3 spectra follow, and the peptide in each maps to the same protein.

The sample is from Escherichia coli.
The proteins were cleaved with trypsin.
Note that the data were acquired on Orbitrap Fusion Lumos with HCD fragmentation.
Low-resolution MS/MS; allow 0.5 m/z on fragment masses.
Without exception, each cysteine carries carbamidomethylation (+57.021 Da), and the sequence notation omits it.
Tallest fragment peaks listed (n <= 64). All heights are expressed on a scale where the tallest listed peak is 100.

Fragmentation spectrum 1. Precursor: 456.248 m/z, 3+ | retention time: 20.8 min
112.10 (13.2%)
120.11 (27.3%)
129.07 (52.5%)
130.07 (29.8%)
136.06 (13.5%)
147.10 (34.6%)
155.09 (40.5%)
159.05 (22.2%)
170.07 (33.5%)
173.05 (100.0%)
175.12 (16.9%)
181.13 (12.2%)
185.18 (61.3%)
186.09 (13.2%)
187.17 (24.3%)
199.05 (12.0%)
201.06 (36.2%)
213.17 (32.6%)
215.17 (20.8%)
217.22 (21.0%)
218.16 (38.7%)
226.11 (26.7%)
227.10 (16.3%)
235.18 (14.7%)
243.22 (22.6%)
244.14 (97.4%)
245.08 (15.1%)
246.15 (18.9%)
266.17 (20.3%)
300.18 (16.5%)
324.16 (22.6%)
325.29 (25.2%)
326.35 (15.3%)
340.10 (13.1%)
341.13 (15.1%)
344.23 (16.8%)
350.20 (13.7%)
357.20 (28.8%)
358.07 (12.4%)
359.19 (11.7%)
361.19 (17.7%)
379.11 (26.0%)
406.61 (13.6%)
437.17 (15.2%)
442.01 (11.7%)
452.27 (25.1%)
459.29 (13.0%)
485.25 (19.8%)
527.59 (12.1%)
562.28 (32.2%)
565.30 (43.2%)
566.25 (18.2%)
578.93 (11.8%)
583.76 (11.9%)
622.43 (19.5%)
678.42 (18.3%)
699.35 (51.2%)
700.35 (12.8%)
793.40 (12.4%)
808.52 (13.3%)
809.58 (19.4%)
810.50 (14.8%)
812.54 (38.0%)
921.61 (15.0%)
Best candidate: AENMLWHKLPK
Conf.: 99%
Fragment ions: 129.07 y1-H2O, 147.10 y1, 159.05 immonium W, 173.05 a2, 201.06 b2, 226.11 y2-H2O, 244.14 y2, 357.20 y3, 442.01 b7++, 485.25 y4, 562.28 b9++, 583.76 y9++, 622.43 y5, 808.52 y6, 921.61 y7

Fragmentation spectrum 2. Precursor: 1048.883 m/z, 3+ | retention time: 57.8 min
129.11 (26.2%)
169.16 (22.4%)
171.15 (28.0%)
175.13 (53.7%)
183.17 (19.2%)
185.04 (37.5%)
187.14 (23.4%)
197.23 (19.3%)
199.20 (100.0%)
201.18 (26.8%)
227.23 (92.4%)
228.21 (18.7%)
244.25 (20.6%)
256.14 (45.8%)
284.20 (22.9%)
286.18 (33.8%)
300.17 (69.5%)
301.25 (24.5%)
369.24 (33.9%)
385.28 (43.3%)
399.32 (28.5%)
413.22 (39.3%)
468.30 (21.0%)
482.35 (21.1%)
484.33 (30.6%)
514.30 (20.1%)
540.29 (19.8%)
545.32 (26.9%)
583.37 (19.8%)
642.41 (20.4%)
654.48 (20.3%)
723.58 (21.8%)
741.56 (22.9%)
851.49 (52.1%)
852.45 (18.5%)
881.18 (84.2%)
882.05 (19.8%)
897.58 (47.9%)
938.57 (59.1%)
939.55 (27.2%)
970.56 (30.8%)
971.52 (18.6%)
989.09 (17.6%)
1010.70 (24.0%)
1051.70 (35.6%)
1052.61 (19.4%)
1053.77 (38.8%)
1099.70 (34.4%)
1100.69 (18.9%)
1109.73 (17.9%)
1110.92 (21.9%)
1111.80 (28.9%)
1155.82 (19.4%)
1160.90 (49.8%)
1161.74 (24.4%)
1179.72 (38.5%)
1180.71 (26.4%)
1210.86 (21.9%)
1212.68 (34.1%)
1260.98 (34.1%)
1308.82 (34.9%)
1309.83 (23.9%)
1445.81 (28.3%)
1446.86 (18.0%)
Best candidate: ILIGEVTVVDESEPFAHEKLSPTLAMYR
Conf.: 99%
Fragment ions: 175.13 y1, 199.20 a2, 227.23 b2, 540.29 y4, 723.58 y12++, 741.56 b14++, 851.49 y7, 852.45 y7 isotope, 881.18 y15++, 938.57 y8, 939.55 y8 isotope, 989.09 y17++, 1051.70 y9, 1052.61 y9 isotope, 1053.77 y18++, 1110.92 y19++, 1160.90 y20++, 1179.72 y10, 1180.71 y10 isotope, 1260.98 y22++, 1308.82 y11, 1309.83 y11 isotope, 1445.81 y12, 1446.86 y12 isotope

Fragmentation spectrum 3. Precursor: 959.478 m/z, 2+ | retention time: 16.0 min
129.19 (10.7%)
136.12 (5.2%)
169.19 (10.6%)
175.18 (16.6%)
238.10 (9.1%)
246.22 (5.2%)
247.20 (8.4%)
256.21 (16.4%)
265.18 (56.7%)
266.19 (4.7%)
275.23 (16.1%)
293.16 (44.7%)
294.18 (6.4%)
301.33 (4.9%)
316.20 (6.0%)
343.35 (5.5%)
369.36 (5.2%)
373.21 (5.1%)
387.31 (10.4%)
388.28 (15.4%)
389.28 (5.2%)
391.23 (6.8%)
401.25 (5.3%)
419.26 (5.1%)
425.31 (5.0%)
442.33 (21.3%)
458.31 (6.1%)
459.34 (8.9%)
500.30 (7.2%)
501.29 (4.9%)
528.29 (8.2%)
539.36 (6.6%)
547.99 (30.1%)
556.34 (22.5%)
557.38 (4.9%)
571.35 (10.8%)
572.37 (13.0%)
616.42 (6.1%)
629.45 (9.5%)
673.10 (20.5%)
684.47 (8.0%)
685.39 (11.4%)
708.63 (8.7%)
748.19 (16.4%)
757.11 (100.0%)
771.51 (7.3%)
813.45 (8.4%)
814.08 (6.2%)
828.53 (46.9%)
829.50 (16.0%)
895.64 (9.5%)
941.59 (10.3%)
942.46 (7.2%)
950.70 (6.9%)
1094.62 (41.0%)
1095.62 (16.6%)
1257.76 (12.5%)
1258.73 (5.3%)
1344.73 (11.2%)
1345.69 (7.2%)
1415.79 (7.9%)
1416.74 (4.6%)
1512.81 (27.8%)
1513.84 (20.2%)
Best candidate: EYLPASYHEGSKNPVAR
Conf.: 99%
Fragment ions: 136.12 immonium Y, 175.18 y1, 246.22 y2, 265.18 a2, 275.23 b2-H2O, 293.16 b2, 388.28 b3-H2O, 389.28 b3-H2O isotope, 425.31 y4-NH3, 442.33 y4, 539.36 y5-NH3, 547.99 y10++, 556.34 y5 or b5-H2O, 629.45 y11++, 673.10 y12++ or b12-H2O++, 684.47 y6, 708.63 y13++, 757.11 y14++, 771.51 y7, 813.45 y15++, 828.53 y8, 829.50 y8 isotope, 950.70 p-H2O++, 1094.62 y10, 1095.62 y10 isotope, 1257.76 y11, 1258.73 y11 isotope, 1344.73 y12, 1415.79 y13, 1416.74 y13 isotope, 1512.81 y14, 1513.84 y14 isotope

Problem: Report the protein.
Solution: Bifunctional aldehyde-alcohol dehydrogenase AdhE (adhE, P0A9Q8).

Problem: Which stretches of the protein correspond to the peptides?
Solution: ILIGEVTVVDESEPFAHEKLSPTLAMYR (318-345), AENMLWHKLPK (448-458), EYLPASYHEGSKNPVAR (684-700).

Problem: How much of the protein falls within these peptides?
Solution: Sequence coverage: 56/891 residues, 6%.